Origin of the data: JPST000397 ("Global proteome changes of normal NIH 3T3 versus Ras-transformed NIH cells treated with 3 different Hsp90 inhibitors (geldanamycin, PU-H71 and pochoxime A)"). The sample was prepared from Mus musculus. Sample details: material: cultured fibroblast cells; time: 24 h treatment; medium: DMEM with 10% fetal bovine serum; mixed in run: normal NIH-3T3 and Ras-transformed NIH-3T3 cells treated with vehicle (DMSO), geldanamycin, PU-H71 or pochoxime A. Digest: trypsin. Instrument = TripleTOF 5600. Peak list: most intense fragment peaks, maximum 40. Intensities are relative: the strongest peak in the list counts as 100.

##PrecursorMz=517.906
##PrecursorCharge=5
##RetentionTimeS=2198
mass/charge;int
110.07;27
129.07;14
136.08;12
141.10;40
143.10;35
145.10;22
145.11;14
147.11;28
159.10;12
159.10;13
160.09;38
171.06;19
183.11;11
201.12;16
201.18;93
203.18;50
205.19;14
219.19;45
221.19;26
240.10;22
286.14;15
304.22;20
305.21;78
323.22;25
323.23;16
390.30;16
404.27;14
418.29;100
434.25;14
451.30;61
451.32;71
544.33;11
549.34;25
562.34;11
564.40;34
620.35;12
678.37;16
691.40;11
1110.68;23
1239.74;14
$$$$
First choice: (+304.21)-LMEK(+304.21)EQQVADLQLK(+304.21) [99%]
Theoretical neutral mass: 2584.5026 Da | Backbone bonds with an ion: 7 of 13 | Source protein: Early endosome antigen 1 (Eea1, Q8BL66) | Residues: 448-461 | Species: Mus musculus
Fragment matches: 305.21 whole tag, 390.30 a1+, 418.29 b1+, 451.32 y1+, 549.34 b2+, 564.40 y2+, 620.35 b5++, 678.37 b3+, 1110.68 b4+, 1239.74 b5+